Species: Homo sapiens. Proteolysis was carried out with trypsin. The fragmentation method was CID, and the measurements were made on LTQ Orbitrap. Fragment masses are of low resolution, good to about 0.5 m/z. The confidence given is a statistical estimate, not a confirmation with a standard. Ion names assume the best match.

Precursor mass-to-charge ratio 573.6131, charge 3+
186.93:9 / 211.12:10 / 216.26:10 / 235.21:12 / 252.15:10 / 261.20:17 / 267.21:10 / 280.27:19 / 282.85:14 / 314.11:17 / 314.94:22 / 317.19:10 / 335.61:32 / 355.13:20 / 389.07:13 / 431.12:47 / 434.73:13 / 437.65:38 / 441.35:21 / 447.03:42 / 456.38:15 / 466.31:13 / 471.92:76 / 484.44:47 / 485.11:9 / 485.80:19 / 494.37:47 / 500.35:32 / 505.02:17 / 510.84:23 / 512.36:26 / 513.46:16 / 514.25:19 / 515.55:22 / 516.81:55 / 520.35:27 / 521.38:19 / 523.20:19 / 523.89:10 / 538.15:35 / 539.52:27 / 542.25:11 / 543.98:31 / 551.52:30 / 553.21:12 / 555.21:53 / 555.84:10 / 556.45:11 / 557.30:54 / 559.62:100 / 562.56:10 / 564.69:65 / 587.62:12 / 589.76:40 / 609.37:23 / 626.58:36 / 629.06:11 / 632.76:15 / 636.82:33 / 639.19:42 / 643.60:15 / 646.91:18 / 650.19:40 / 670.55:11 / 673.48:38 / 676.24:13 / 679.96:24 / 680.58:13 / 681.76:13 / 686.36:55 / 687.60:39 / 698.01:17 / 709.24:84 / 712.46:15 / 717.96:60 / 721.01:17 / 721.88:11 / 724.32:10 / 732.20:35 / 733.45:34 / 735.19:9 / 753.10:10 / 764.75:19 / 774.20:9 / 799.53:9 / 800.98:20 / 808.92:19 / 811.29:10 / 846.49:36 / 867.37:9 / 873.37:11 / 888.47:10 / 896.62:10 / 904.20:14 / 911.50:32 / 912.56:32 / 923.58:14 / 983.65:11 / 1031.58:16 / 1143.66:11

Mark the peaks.
* 431.12 = y3+
* 437.65 = y6++
* 494.37 = y7++
* 516.81 = b8++
* 520.35 = b4+
* 543.98 = y8++
* 559.62 = y4+
* 709.24 = b11++
* 846.49 = b7+
* 873.37 = y6+

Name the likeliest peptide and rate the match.
M[Oxidation]PQM[Oxidation]IVNWQQQQR (prob. 0.99)

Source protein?
Large ribosomal subunit protein mL64 (GADD45GIP1, Q8TAE8), residues 128 to 140.

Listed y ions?
y3, y4, y6, y7 and y8.

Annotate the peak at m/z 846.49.
m/z 846.49 represents b7+, namely the first 7 residues (MPQMIVN), charge 1+.